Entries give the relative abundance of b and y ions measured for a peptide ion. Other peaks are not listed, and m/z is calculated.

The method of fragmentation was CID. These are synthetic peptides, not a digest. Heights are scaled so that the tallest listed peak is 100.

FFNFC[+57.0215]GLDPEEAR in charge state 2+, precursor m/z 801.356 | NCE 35
246.156:3 [y2] | 295.144:5 [b2] | 375.199:5 [y3] | 409.187:13 [b3] | 523.732:4 [y9²⁺]
556.255:13 [b4] | 597.266:2 [y10²⁺] | 601.294:100 [y5] | 654.288:18 [y11²⁺] | 716.286:84 [b5]
727.822:2 [y12²⁺] | 773.308:5 [b6] | 829.405:12 [y7] | 886.392:75 [b7] | 1001.419:48 [b8]
1046.457:53 [y9] | 1193.526:23 [y10] | 1227.514:4 [b10] | 1307.568:12 [y11] | 1356.557:5 [b11]
1427.594:4 [b12]

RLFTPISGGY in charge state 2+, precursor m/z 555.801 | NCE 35
182.081:27 [y1] | 239.103:28 [y2] | 270.192:2 [b2] | 296.124:21 [y3] | 364.726:6 [b6²⁺]
383.156:66 [y4] | 408.242:4 [b7²⁺] | 417.261:22 [b3] | 436.753:4 [b8²⁺] | 465.264:54 [b9²⁺]
496.240:3 [y5] | 518.309:88 [b4] | 593.293:81 [y6] | 615.361:1 [b5] | 694.341:19 [y7]
728.445:100 [b6] | 815.477:48 [b7] | 841.409:2 [y8] | 872.499:30 [b8] | 929.520:59 [b9]

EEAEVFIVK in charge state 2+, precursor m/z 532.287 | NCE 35
246.181:15 [y2] | 259.092:3 [b2] | 359.265:19 [y3] | 403.245:13 [y7²⁺] | 459.172:2 [b4]
467.766:2 [y8²⁺] | 506.334:100 [y4] | 558.241:1 [b5] | 605.402:78 [y5] | 705.309:2 [b6]
734.445:16 [y6] | 805.482:16 [y7] | 917.461:1 [b8]

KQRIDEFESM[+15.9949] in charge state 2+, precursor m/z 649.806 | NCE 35
253.085:21 [y2] | 382.128:3 [y3] | 385.711:2 [b6²⁺] | 413.262:4 [b3] | 459.246:5 [b7²⁺]
521.729:2 [y8²⁺] | 523.767:25 [b8²⁺] | 526.346:7 [b4] | 529.196:8 [y4] | 567.283:76 [b9²⁺]
585.758:5 [y9²⁺] | 641.373:100 [b5] | 658.239:4 [y5] | 770.416:21 [b6] | 773.266:2 [y6]
886.350:2 [y7] | 917.484:20 [b7] | 1042.451:5 [y8] | 1046.526:46 [b8] | 1133.559:14 [b9]
1170.510:22 [y9]

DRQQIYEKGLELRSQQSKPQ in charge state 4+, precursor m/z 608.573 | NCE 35
244.129:19 [y2] | 264.630:2 [b4²⁺] | 272.135:1 [b2] | 400.194:1 [b3] | 459.256:2 [y4]
479.757:1 [y8²⁺] | 500.283:20 [y13³⁺] | 528.253:13 [b4] | 531.272:2 [b8²⁺] | 536.299:33 [y9²⁺]
543.962:5 [b13³⁺] | 559.783:4 [b9²⁺] | 572.972:10 [b14³⁺] | 587.315:2 [y5] | 597.651:5 [y15³⁺]
600.820:8 [y10²⁺] | 616.325:2 [b10²⁺] | 635.346:2 [y16³⁺] | 641.337:25 [b5] | 657.362:13 [y11²⁺]
658.345:6 [b16³⁺] | 678.032:3 [y17³⁺] | 680.846:6 [b11²⁺] | 685.873:100 [y12²⁺] | 687.355:26 [b17³⁺]
715.373:6 [y6] | 720.718:5 [y18³⁺] | 730.054:20 [b18³⁺] | 749.920:24 [y13²⁺] | 762.405:2 [b19³⁺]
802.405:2 [y7] | 804.400:17 [b6] | 814.442:15 [y14²⁺] | 815.439:5 [b13²⁺] | 895.973:10 [y15²⁺]
922.984:2 [b15²⁺] | 933.442:28 [b7] | 958.506:2 [y8] | 987.014:4 [b16²⁺] | 1030.530:3 [b17²⁺]
1061.537:2 [b8] | 1071.591:2 [y9]

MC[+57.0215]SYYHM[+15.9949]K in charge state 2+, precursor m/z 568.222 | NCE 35
292.078:30 [b2] | 294.148:16 [y2] | 379.110:7 [b3] | 422.687:3 [y6²⁺] | 431.207:16 [y3]
495.169:3 [b7²⁺] | 502.702:43 [y7²⁺] | 542.174:3 [b4] | 594.270:18 [y4] | 705.237:2 [b5]
757.334:20 [y5] | 842.296:18 [b6] | 844.366:100 [y6] | 989.331:6 [b7] | 1004.396:14 [y7]

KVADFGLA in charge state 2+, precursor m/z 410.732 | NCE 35
203.139:5 [y2] | 228.171:2 [b2] | 260.160:4 [y3] | 299.208:7 [b3] | 366.208:60 [b7²⁺]
522.256:8 [y5] | 561.303:8 [b5] | 593.293:4 [y6] | 618.325:33 [b6] | 731.409:100 [b7]